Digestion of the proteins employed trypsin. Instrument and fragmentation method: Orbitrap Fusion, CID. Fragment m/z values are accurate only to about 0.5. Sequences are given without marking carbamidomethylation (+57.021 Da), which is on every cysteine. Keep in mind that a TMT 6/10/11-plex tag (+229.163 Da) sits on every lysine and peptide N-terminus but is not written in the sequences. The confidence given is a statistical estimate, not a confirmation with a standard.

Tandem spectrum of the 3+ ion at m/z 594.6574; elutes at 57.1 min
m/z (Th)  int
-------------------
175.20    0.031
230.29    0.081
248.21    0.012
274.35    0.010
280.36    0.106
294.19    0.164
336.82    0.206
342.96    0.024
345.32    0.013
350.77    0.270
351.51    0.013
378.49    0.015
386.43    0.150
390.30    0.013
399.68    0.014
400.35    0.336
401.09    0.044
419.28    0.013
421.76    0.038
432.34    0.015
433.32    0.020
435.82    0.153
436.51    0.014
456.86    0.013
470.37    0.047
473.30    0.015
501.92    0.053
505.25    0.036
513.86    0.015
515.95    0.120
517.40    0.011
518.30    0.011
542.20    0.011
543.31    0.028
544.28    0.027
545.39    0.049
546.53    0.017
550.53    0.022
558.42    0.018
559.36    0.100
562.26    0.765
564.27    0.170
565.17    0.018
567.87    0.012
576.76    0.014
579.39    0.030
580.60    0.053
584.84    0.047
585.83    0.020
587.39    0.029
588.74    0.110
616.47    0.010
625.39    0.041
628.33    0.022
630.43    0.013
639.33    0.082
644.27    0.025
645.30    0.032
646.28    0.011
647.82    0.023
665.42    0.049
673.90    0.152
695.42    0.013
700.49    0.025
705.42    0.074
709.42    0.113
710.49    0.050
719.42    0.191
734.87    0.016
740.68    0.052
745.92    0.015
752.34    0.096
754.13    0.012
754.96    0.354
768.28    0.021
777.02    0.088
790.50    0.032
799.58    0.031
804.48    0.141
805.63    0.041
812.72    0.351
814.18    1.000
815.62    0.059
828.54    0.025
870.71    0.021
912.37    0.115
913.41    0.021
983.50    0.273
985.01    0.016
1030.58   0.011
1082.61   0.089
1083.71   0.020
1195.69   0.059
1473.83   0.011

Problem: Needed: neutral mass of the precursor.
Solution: 1780.950 Da [(m/z − 1.00728) × 3].

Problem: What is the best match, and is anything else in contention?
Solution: KIVACSCCAVR
ID confidence: 99%
Alternative assignments: nothing close

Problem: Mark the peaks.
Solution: 175.20 (y1), 294.19 (b1^2), 350.77 (b2^2), 400.35 (b3^2), 435.82 (b4^2), 505.25 (y4), 515.95 (b5^2), 550.53 (b6-H2O^2), 559.36 (b6^2 or a1), 587.39 (b1), 588.74 (precursor-H2O^3), 639.33 (b7^2), 665.42 (y5), 700.49 (b2), 719.42 (b8^2), 752.34 (y6), 754.96 (b9^2), 799.58 (b3), 804.48 (b10^2), 870.71 (b4), 912.37 (y7), 913.41 (y7 13C), 983.50 (y8), 1082.61 (y9), 1083.71 (y9 13C), 1195.69 (y10)

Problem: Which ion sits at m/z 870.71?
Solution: Peak at m/z 870.71, assigned b4: the first 4 residues (KIVA), charge 1+.